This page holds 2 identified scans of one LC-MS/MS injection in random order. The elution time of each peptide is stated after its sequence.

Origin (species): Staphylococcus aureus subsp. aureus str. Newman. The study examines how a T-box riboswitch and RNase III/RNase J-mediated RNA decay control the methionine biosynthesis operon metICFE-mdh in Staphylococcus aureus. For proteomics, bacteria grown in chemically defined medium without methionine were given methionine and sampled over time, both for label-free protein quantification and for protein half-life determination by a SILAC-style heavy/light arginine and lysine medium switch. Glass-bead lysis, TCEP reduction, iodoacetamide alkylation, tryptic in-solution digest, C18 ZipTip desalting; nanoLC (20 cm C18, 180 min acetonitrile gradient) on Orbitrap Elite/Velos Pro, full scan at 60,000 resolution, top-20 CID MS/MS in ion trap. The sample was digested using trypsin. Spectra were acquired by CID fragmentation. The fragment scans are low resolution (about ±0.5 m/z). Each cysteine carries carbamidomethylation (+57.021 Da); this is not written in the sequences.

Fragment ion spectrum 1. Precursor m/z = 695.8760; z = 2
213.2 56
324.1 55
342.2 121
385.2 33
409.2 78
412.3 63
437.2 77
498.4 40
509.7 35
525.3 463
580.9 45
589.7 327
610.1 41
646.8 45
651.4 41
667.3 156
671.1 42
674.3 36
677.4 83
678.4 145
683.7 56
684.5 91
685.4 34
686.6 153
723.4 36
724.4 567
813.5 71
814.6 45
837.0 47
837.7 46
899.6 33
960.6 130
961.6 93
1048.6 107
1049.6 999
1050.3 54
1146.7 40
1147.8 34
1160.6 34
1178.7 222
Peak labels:
213.2  b2
324.1  b3-H2O
342.2  b3
385.2  y3
498.4  y4
525.3  y9++
580.9  y10-H2O++
589.7  y10++
667.3  b6
686.6  p-H2O++
724.4  y6
1049.6  y9
1160.6  y10-H2O
1178.7  y10
Leading candidate: VIEPDLPELEAR(+10.01)
Certainty: very strong, 99%
RT: 92.8 min

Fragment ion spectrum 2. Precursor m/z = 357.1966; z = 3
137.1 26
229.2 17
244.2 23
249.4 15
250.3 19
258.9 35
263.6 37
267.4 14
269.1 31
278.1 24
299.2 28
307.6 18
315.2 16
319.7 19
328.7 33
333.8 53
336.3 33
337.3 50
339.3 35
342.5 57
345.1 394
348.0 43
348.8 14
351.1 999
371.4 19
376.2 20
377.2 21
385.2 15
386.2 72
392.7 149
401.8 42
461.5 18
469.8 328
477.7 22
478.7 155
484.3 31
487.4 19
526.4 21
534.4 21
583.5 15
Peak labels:
244.2  y4++
299.2  y2
469.8  y8-H2O++
478.7  y8++
526.4  b4
Leading candidate: IK(+8.01)EFGTSNR(+10.01)
Certainty: very strong, 98%
RT: 23.3 min